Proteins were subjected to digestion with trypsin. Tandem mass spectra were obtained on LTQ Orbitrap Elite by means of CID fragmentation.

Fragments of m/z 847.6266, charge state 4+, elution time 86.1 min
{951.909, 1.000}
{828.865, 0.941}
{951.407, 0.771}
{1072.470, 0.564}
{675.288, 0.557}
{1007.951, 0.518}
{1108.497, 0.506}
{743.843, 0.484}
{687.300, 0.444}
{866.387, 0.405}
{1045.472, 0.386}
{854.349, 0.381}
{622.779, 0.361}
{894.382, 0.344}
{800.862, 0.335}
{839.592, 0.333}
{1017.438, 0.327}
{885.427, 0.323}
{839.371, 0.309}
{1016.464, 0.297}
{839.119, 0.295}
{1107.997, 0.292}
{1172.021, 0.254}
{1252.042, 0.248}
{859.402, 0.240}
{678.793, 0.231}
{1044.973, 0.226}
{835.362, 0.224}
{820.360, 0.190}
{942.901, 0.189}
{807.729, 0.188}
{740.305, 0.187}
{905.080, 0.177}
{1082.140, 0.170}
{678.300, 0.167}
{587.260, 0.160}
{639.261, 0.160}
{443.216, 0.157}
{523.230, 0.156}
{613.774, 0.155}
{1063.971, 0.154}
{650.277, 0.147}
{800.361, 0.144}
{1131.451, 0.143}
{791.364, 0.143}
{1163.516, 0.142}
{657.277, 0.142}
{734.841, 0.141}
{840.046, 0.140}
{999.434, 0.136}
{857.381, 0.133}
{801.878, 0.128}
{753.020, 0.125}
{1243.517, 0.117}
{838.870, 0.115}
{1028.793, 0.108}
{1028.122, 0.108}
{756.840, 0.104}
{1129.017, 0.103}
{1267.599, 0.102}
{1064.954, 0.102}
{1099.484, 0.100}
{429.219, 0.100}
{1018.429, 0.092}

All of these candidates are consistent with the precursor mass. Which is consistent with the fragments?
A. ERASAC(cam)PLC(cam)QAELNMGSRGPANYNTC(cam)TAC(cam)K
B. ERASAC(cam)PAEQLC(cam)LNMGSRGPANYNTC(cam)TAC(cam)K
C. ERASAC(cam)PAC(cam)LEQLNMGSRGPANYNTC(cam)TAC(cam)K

A.

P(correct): 0.99
Peak assignments: 443.216 is b8(2+) | 523.230 is b9(2+) | 587.260 is b10(2+) | 613.774 is b11-H2O(2+) | 622.779 is b11(2+) | 639.261 is y5 | 650.277 is y11(2+) | 657.277 is b6-H2O | 675.288 is b6 | 678.300 is b12-H2O(2+) | 678.793 is y12(2+) | 687.300 is b12(2+) | 734.841 is b13-H2O(2+) | 740.305 is y6 | 743.843 is b13(2+) | 753.020 is b21(3+) | 756.840 is y13(2+) | 800.361 is y14(2+) | 800.862 is b14(2+) | 820.360 is y15-NH3(2+) | 828.865 is y15(2+) | 854.349 is y7 | 857.381 is b15-H2O(2+) | 866.387 is b15(2+) | 885.427 is b8 | 894.382 is y16(2+) | 905.080 is y24(3+) | 942.901 is y17-NH3(2+) | 951.407 is y17(2+) | 951.909 is y17(2+) M+1 | 999.434 is y18-NH3(2+) | 1007.951 is y18(2+) | 1016.464 is b18(2+) | 1044.973 is b19(2+) | 1045.472 is b19(2+) M+1 | 1063.971 is y19-NH3(2+) | 1072.470 is y19(2+) | 1099.484 is y20-NH3(2+) | 1107.997 is y20(2+) | 1108.497 is y20(2+) M+1 | 1129.017 is b21(2+) | 1131.451 is y9 | 1163.516 is y21-NH3(2+) | 1172.021 is y21(2+) | 1243.517 is y22-NH3(2+) | 1252.042 is y22(2+)